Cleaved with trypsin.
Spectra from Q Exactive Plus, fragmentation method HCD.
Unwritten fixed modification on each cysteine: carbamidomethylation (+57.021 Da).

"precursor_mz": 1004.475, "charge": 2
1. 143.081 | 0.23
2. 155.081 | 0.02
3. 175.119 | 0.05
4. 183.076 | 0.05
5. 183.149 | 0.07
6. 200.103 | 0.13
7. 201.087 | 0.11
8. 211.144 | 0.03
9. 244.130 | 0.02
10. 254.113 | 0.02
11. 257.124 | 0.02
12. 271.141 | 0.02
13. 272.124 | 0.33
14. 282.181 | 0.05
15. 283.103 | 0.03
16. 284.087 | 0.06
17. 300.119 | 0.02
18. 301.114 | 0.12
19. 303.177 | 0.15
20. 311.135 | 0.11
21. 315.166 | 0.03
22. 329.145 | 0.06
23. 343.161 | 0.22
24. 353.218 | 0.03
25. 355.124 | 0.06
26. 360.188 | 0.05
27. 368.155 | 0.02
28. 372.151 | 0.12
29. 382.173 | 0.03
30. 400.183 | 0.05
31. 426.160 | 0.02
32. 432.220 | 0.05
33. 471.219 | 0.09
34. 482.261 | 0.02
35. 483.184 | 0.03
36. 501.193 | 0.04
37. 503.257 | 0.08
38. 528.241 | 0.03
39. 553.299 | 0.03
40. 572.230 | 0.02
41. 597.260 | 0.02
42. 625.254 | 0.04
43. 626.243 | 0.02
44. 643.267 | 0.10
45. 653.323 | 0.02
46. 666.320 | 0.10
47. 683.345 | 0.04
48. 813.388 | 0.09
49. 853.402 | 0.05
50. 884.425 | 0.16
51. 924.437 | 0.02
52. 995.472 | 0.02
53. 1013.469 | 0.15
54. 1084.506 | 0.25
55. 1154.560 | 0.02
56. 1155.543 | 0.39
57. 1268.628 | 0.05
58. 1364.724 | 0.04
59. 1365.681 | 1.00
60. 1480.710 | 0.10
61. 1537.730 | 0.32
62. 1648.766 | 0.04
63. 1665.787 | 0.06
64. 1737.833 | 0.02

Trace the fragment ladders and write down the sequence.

The precursor at m/z 1004.475 with charge 2+ has a neutral mass of 2006.935 Da.

For the y series, read from the C-terminus and start from water plus a proton (19.018):
y1 175.119: +156.101 = R
y ion 303.177: +128.058 = possibly Q, or A + G
y ion 432.220: +129.043 = E
y ion 503.257: +71.037 = A
y ion 666.320: +163.063 = Y
y ion 813.388: +147.068 = F
y ion 884.425: +71.037 = A
y ion 1013.469: +129.044 = maybe E
y ion 1084.506: +71.037 = A
y ion 1155.543: +71.037 = A
y ion 1268.628: +113.085 = L/I
y ion 1365.681: +97.053 = P
y ion 1480.710: +115.029 = D
y ion 1537.730: +57.020 = G
y ion 1665.787: +128.057 = Q
From the final y ion to the full peptide (MH+): 342.16 = residues left unassigned

Series: b; read from: N-terminus; start: a proton (1.007):
b2 143.081: +142.074 = maybe A + A
b3 272.124: +129.043 = E
b4 343.161: +71.037 = A
b5 471.219: +128.058 = Q
b6 528.241: +57.022 = G
b7 643.267: +115.026 = D
b9 853.402: +210.135 = possibly L/I + P
b10 924.437: +71.035 = A
b11 995.472: +71.035 = A

That gives [142.074 Da]EAQGDPLAA[129.044 Da]AFYAE[128.058 Da]R; these steps do not settle the rest. Mass does not tell L from I, so L stands for either.

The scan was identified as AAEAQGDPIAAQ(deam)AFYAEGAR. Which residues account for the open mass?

142.074: AA, 142.074 by calculation
129.044: Q(deam), 129.043 by calculation
128.058: GA, 128.059 by calculation
Total: 2006.933 Da calculated, 2006.935 Da from the precursor.

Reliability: 99%
Annotated peaks:
ion	m/z
b_2	143.081
y_1	175.119
internal-AE-H2O	183.076
internal-PI-CO	183.149
internal-AQ	200.103
internal-AE	201.087
internal-PI	211.144
a_3	244.130
b_3-H2O	254.113
internal-AQG	257.124
b_3	272.124
internal-PIA	282.181
internal-QGD	301.114
y_3	303.177
internal-EAQ-H2O	311.135
a_4	315.166
internal-EAQ	329.145
b_4	343.161
internal-PIAA	353.218
internal-AQGD	372.151
internal-AFY	382.173
internal-AEAQ	400.183
y_4	432.220
b_5	471.219
internal-PIAAQ(deam)	482.261
y_5	503.257
b_6	528.241
internal-PIAAQ(deam)A	553.299
b_7-H2O	625.254
b_7-NH3	626.243
b_7	643.267
y_6	666.320
y_13++	683.345
y_7	813.388
b_9	853.402
y_8	884.425
b_10	924.437
b_11	995.472
y_9	1013.469
y_10	1084.506
y_11	1155.543
y_12	1268.628
y_13	1365.681
y_14	1480.710
y_15	1537.730
y_16-NH3	1648.766
y_16	1665.787